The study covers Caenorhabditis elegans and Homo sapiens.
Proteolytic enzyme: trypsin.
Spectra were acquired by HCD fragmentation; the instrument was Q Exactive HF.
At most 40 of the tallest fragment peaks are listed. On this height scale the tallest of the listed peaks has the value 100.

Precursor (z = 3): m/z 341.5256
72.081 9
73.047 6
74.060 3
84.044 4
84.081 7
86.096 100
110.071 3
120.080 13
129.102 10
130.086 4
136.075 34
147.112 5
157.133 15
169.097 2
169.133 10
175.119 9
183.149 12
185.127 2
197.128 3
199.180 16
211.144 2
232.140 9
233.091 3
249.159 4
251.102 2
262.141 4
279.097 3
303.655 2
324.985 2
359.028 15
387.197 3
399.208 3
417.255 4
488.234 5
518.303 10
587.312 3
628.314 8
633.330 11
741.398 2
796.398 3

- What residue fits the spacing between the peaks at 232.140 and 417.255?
  For a gap of 185.115, the match is lysine (K) with carbamidomethylation, with residue mass 185.116.

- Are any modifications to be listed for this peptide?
  Yes. Modification entry: carbamidomethylation on K6.

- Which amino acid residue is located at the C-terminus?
  Arginine, i.e. R.

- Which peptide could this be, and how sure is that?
  1) LIYDTK[Carbamidomethyl]GR (0.90)

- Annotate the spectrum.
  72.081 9 ?
73.047 6 ?
74.060 3 immonium T
84.044 4 ?
84.081 7 ?
86.096 100 immonium L/I
110.071 3 ?
120.080 13 ?
129.102 10 ?
130.086 4 ?
136.075 34 immonium Y
147.112 5 ?
157.133 15 ?
169.097 2 ?
169.133 10 ?
175.119 9 y1
183.149 12 ?
185.127 2 ?
197.128 3 ?
199.180 16 a2
211.144 2 ?
232.140 9 y2
233.091 3 ?
249.159 4 ?
251.102 2 int(YD-CO)
262.141 4 ?
279.097 3 int(YD)
303.655 2 ?
324.985 2 ?
359.028 15 ?
387.197 3 ?
399.208 3 ?
417.255 4 y3
488.234 5 ?
518.303 10 y4
587.312 3 ?
628.314 8 ?
633.330 11 y5
741.398 2 ?
796.398 3 y6

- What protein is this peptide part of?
  Small ribosomal subunit protein eS4, X isoform (RPS4X, P62701, Homo sapiens), residues 101 to 108.

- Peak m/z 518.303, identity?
  m/z 518.303, ion y4, the last 4 residues (TKGR), charge 1+.

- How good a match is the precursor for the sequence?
  Using the theoretical m/z of 341.5258, one obtains an error of -0.7 ppm.